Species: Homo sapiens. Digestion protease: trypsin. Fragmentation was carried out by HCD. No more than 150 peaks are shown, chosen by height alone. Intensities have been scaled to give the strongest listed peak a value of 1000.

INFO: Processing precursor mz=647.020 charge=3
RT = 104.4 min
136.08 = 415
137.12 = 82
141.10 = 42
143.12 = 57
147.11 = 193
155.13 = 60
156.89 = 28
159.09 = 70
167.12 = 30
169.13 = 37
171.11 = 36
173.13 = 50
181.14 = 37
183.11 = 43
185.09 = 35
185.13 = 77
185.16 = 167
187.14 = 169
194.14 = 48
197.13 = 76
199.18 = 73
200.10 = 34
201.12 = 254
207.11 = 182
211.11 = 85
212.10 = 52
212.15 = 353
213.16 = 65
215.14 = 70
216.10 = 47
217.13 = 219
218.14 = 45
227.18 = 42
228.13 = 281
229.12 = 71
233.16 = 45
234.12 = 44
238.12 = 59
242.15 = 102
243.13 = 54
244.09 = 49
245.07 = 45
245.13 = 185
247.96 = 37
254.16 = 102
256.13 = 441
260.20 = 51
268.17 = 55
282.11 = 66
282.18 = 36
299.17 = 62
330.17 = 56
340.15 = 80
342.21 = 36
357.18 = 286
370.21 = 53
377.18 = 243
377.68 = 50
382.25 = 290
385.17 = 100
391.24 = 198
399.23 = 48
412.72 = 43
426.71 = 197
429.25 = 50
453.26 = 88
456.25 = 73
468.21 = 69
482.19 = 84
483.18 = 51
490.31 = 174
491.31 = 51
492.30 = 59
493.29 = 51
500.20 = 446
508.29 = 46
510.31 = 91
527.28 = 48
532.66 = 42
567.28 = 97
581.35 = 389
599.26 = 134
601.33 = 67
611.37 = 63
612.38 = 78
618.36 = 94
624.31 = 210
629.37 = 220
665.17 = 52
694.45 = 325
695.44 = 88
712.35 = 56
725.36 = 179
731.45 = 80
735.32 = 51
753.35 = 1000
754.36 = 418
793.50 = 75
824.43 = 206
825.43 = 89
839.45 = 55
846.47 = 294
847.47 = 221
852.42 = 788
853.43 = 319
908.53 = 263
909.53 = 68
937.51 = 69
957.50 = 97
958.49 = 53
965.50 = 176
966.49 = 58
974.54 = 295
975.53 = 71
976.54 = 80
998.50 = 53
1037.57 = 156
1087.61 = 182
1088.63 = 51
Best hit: PRPSGEEVLQDIQVMLK
Match probability: 0.99
Could also be: nothing close
Explained intensity: 42%
Bonds covered: 12 of 16
From protein: DNA replication licensing factor MCM5 (MCM5, P33992)
Residues whose order the peaks leave open: P1-R2, P3-E6
Fragment matches: 147.11 = y1; 254.16 = b2; 260.20 = y2; 357.18 = internal LQD; 377.18 = b7(2+); 377.68 = b7(2+)+i; 391.24 = y3; 426.71 = b8(2+); 456.25 = internal VLQD; 490.31 = y4; 491.31 = y4+i; 500.20 = internal PSGEE; 601.33 = y5-NH3; 618.36 = y5; 624.31 = b6; 725.36 = a7; 731.45 = y6; 753.35 = b7; 754.36 = b7+i; 824.43 = a8; 825.43 = a8+i; 846.47 = y7; 847.47 = y7+i; 852.42 = b8; 853.43 = b8+i; 937.51 = a9; 957.50 = y8-NH3; 965.50 = b9; 1087.61 = y9